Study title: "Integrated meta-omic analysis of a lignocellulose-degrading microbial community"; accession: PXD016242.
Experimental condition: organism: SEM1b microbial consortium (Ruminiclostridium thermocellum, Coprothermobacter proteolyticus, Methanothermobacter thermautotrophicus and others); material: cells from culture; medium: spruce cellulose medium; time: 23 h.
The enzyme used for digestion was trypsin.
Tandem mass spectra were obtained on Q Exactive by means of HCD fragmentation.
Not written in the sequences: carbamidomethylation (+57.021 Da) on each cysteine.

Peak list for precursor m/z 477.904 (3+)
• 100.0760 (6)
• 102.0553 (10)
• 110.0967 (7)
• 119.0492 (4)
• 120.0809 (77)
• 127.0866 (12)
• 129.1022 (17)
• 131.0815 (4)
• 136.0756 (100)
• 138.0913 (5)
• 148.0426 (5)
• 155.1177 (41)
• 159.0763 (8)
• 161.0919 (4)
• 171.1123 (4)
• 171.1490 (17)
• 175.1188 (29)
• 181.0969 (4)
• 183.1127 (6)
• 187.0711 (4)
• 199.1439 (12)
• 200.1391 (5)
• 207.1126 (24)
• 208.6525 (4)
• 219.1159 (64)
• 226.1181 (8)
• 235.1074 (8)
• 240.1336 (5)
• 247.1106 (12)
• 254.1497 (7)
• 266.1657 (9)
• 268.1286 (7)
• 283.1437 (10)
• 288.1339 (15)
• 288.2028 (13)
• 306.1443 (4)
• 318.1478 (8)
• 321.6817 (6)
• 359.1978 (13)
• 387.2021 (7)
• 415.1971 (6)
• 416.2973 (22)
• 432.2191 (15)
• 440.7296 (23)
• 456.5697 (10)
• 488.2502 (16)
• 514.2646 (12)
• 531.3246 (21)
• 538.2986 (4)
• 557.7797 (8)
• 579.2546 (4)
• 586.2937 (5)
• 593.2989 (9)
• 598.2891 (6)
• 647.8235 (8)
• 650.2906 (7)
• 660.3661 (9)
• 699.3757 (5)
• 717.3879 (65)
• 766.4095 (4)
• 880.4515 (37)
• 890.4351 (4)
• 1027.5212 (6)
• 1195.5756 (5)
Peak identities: 175.1188 = y1, 288.2028 = y2, 416.2973 = y3, 208.6525 = y3^2, 531.3246 = y4, 266.1657 = y4^2, 660.3661 = y5, 717.3879 = y6, 359.1978 = y6^2, 880.4515 = y7, 440.7296 = y7^2, 1027.5212 = y8, 514.2646 = y8^2, 557.7797 = y9^2, 593.2989 = y10^2, 247.1106 = b2, 318.1478 = b3, 200.1391 = y3-17^2, 321.6817 = y5-18^2, 699.3757 = y6-18, 432.2191 = y7-17^2, 183.1127 = b2-64, 254.1497 = b3-64, 488.2502 = b5-64, 219.1159 = a2, 456.5697 = precursor-64^3, 131.0815 = int AS-28, 159.0763 = int AS, 171.1123 = int VA, 187.0711 = int GE, 207.1126 = int SF-28, 235.1074 = int SF, 288.1339 = int ASF-18, 306.1443 = int ASF, 102.0553 = immonium E, 120.0809 = immonium F, 136.0756 = immonium Y
Plausible peptides: {"M(ox)VASFYGEDKIR": "99%"}
Elemental formula: C63H98N16O20S
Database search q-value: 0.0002
Source protein: Beta-lactamase domain protein (Cthe_1485, A3DFI5)
Location: 121-132
Organism: Acetivibrio thermocellus
Residues the ladder does not order: M1-V2